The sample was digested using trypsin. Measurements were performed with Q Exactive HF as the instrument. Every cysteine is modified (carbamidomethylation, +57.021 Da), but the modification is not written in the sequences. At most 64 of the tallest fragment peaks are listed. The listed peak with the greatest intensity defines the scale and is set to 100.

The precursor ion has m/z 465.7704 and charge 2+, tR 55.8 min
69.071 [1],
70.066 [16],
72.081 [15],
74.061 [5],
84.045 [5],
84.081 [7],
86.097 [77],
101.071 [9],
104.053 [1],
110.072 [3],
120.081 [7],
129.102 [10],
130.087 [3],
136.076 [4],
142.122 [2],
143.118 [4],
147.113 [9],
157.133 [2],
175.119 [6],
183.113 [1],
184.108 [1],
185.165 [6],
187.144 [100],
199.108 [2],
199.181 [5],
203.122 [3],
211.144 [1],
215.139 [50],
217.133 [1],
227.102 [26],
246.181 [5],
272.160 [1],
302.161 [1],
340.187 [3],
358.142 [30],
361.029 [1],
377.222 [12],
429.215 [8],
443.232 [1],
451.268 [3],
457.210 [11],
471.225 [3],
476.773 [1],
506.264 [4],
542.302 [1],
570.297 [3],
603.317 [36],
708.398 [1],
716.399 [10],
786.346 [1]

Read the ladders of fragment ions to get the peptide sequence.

The neutral mass of the precursor (m/z 465.7704, 2+) is 929.526 Da.

Here is the y series, read from the C-terminus and starting from water plus a proton (19.018):
y1 147.113: +128.095 = K
y2 246.181: +99.068 = V
y3 377.222: +131.041 = M
y4 506.264: +129.042 = E
y5 603.317: +97.053 = P
y6 716.399: +113.082 = L/I
From the last y ion to the whole peptide (MH+): 214.13 = possibly L/I + T (order not shown)

These singly charged ions give only part of the sequence: <gap 214.13>LPEMVK. Leu and Ile weigh the same, so both are written L.

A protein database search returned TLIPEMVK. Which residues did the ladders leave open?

TL accounts for the 214.13 gap (calc. 214.132).
The peptide's calculated mass is 929.526 Da.

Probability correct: 99%
What each peak is:
P immonium: 70.066
V immonium: 72.081
a1+: 74.061
E-H2O immonium: 84.045
K-NH3 immonium: 84.081
L/I immonium: 86.097
M immonium: 104.053
y1-H2O+: 129.102
y1-NH3+: 130.087
y1+: 147.113
a2+: 187.144
int. PE-CO: 199.108
int. IP: 211.144
b2+: 215.139
int. PE: 227.102
y2+: 246.181
y5++: 302.161
int. IPE: 340.187
int. PEM: 358.142
y3+: 377.222
int. PEMV: 457.210
int. IPEM: 471.225
y4+: 506.264
y5+: 603.317
y6+: 716.399